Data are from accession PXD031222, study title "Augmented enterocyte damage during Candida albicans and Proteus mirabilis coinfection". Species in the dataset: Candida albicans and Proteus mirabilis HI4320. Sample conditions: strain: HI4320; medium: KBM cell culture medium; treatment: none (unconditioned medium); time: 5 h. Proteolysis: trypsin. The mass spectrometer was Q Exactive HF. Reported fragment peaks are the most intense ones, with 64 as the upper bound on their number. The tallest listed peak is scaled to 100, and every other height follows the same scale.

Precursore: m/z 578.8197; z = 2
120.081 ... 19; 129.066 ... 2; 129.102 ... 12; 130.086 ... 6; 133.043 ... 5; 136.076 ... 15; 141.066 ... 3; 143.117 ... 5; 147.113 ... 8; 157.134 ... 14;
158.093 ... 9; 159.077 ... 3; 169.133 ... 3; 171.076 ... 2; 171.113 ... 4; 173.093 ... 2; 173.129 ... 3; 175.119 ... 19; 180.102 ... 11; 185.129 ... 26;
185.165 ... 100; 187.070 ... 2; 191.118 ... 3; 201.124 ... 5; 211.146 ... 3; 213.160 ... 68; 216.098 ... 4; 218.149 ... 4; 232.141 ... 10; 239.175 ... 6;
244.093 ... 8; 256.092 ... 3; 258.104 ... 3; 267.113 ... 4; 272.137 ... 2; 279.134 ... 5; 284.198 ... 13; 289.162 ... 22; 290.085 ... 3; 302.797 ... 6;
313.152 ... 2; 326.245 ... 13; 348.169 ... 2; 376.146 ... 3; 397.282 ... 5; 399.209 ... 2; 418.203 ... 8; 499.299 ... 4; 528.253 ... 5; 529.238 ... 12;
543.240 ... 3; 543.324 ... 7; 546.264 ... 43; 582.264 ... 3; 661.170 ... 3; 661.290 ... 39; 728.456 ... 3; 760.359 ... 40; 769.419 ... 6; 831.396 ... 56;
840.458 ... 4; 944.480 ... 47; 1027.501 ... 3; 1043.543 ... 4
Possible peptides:
- LVIAVDQEGGR - 99%
Modified residues: none
Precursor mass error: +0.1 ppm
Backbone bonds with an ion: 10 of 10
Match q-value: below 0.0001
Taxon: Proteus mirabilis
Measured neutral mass: 1155.625 Da
Interpreted peaks: 143.12 internal-AV-CO, 157.13 internal-IA-CO, 158.09 y1-NH3, 159.08 internal-EG-CO, 171.11 internal-AV, 175.12 y1, 185.13 internal-IA, 185.17 a2, 187.07 internal-EG, 213.16 b2, 216.10 internal-DQ-CO, 232.14 y2, 244.09 internal-DQ, 272.14 y3-NH3, 284.20 internal-VIA, 289.16 y3, 326.25 b3, 397.28 b4, 418.20 y4, 528.25 y5-H2O, 529.24 y5-NH3, 546.26 y5, 661.29 y6, 760.36 y7, 831.40 y8, 944.48 y9, 1043.54 y10